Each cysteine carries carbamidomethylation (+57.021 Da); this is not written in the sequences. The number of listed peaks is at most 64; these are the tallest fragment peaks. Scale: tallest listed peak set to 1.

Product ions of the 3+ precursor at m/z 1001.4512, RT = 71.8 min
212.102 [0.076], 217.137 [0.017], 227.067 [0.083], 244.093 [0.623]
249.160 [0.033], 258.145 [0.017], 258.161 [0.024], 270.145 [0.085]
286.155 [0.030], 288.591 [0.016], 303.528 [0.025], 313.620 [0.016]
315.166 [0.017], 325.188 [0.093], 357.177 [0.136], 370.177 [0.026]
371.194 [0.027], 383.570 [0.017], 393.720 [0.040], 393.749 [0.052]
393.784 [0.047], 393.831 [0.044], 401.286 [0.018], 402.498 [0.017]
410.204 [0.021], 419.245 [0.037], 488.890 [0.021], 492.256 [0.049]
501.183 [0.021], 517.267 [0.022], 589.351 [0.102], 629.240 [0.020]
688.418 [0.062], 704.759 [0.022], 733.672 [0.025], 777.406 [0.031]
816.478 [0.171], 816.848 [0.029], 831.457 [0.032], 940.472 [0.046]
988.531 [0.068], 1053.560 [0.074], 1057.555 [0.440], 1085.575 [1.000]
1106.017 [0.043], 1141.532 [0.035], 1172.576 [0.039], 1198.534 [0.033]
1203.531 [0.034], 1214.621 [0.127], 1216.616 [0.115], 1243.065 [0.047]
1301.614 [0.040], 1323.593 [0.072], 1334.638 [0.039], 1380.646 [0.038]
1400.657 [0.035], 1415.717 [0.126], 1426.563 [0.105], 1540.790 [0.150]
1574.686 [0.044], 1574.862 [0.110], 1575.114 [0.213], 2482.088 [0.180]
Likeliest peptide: DQLYSDAMQYAWDSRDPETAEELLR
Probability: 0.90
Modified residues: none
Precursor mass error: -2.7 ppm
Backbone bonds with an ion: 8 of 24
From protein: Clathrin heavy chain (A0A3Q0KQD5)
Location: 1534-1558
Protein's organism: Schistosoma mansoni
Explained peaks: {"227.067": "b2-NH3", "244.093": "b2", "357.177": "b3", "401.286": "y3", "831.457": "y7", "1057.555": "y9", "1172.576": "y10", "1198.534": "y20^2", "1323.593": "y22^2", "1415.717": "y12"}
Apparently also in the isolation window: STVTGIEM(ox)FHQLLDQAEPGDQVGILMR, charge 3, m/z 1001.16; its peaks: y3 419.245, y5 589.351, y6 688.418, y7 816.478, y10 1085.575, y11 1214.621

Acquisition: The sample was prepared from Schistosoma mansoni. Conditions of this sample: material: esophageal fragment; time: adult, 45 days after mouse infection. Proteins were subjected to digestion with trypsin.